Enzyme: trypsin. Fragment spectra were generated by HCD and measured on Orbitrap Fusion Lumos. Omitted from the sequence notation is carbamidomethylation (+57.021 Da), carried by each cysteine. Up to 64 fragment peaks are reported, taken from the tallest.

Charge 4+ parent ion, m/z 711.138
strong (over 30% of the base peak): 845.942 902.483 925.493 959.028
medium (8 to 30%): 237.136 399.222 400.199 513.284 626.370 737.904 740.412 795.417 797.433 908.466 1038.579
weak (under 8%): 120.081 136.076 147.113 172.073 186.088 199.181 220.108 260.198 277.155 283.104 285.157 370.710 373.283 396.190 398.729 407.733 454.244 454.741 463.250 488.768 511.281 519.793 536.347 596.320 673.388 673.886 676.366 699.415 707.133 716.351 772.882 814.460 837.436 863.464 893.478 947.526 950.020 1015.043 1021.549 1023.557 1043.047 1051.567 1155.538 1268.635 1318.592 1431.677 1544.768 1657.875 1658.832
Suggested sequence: VHYILNGQILTDERELTFYYLIK
How sure: confident, 99%
Next best: n/a
PTMs: none
Formula: C134H205N31O37
Theoretical neutral mass: 2840.5113 Da
Intensity explained: 86%
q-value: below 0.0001
Residues whose order the peaks leave open: V1-H2, R14-L16, T17-F18
Interpreted peaks: 120.081 imm F, 136.076 imm Y, 147.113 y1+, 172.073 int. NG, 186.088 int. GQ, 237.136 b2+, 260.198 y2+, 277.155 int. YI, 285.157 int. LNG, 370.710 b6++, 373.283 y3+, 399.222 b7++, 400.199 b3+, 454.244 b8-H2O++, 454.741 b8-NH3++, 463.250 b8++, 511.281 b9-NH3++, 513.284 b4+, 519.793 b9++, 536.347 y4+, 626.370 b5+, 673.388 y10++, 673.886 y10++ isotope, 699.415 y5+, 737.904 y11++, 740.412 b6+, 795.417 y12++, 797.433 b7+, 837.436 y13-NH3++, 845.942 y13++, 893.478 y14-H2O++, 902.483 y14++, 908.466 b8-NH3+, 925.493 b8+, 947.526 y7+, 950.020 y15-H2O++, 959.028 y15++, 1021.549 b9-NH3+, 1038.579 b9+, 1043.047 y17-NH3++, 1051.567 y17++